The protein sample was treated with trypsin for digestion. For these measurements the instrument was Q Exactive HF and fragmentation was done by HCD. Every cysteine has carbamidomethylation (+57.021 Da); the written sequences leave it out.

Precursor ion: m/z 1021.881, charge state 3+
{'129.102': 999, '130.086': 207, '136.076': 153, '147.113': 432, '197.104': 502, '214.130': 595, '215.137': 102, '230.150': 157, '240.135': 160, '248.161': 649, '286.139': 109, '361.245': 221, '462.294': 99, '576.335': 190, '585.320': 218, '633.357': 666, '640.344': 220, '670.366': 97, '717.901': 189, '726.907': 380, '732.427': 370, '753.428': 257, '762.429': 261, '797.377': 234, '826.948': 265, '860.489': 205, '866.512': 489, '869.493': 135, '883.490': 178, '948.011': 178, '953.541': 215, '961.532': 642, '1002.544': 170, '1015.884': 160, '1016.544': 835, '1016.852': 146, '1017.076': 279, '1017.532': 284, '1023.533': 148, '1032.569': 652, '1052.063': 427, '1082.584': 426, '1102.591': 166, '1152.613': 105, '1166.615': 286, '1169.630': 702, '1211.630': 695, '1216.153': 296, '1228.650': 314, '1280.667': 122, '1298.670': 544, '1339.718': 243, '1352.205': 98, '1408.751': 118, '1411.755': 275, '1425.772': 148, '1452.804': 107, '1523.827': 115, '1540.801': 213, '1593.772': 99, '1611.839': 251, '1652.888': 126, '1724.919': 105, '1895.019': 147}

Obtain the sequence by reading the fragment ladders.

The neutral mass of the precursor (m/z 1021.881, 3+) is 3062.621 Da.

y series, C-terminal residue first, counted from water plus a proton (19.018):
y1 147.113: +128.095 = K
y2 248.161: +101.048 = T
y3 361.245: +113.084 = L/I
y4 462.294: +101.049 = T
y? 576.335: +114.041 = perhaps N, or G + G
y? 633.357: +57.022 = G
y? 732.427: +99.070 = V
y? 860.489: +128.062 = Q
y? 961.532: +101.043 = T
y? 1032.569: +71.037 = A
y? 1169.630: +137.061 = H
y? 1298.670: +129.040 = E
y? 1411.755: +113.085 = L/I
y? 1540.801: +129.046 = E
y? 1611.839: +71.038 = A
y? 1724.919: +113.080 = L/I
Gap from the last y ion to MH+: 1338.71 = a gap, not read here

The b series goes from the N-terminus, and its starting value is a proton (1.007):
b2 214.130: +213.123 = a gap consistent with G + R, or N + V
b? 640.344: +426.214 = a gap, not read here
b? 753.428: +113.084 = L/I
b? 866.512: +113.084 = L/I
b? 953.541: +87.029 = S
b? 1082.584: +129.043 = E
b? 1211.630: +129.046 = E
b? 1339.718: +128.088 = K
b? 1452.804: +113.086 = L/I
b? 1652.888: +200.084 = a gap consistent with A + E
b? 1895.019: +242.131 = a gap consistent with E + L/I, or K + N

Putting the steps together: {213.123}{426.214}LLSEEKLAELEHATQVG{114.041}TLTK. This is not a full sequence. L is written for L/I.

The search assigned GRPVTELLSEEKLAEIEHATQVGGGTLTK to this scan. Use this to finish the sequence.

213.123 = GR (calculated 213.123)
426.214 = PVTE (calculated 426.211)
114.041 = GG (calculated 114.043)
Total: 3062.625 Da calculated, 3062.621 Da from the precursor.

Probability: 99%
Assignments: 129.102 y1-H2O+ | 130.086 y1-NH3+ | 147.113 y1+ | 197.104 b2-NH3+ | 214.130 b2+ | 215.137 internal TL | 230.150 y2-H2O+ | 248.161 y2+ | 361.245 y3+ | 462.294 y4+ | 576.335 y6+ | 585.320 y12++ | 633.357 y7+ | 640.344 b6+ | 670.366 b12++ | 717.901 b13-H2O++ | 726.907 b13++ | 732.427 y8+ | 753.428 b7+ | 762.429 b14++ | 826.948 b15++ | 860.489 y9+ | 866.512 b8+ | 883.490 b16++ | 948.011 b17++ | 953.541 b9+ | 961.532 y10+ | 1015.884 p-H2O+++ | 1016.544 b18++ | 1032.569 y11+ | 1052.063 b19++ | 1082.584 b10+ | 1102.591 b20++ | 1152.613 y12-NH3+ | 1166.615 b21++ | 1169.630 y12+ | 1211.630 b11+ | 1216.153 b22++ | 1280.667 y13-H2O+ | 1298.670 y13+ | 1339.718 b12+ | 1352.205 b26++ | 1408.751 b27++ | 1411.755 y14+ | 1425.772 y27++ | 1452.804 b13+ | 1540.801 y15+ | 1611.839 y16+ | 1652.888 b15+ | 1724.919 y17+ | 1895.019 b17+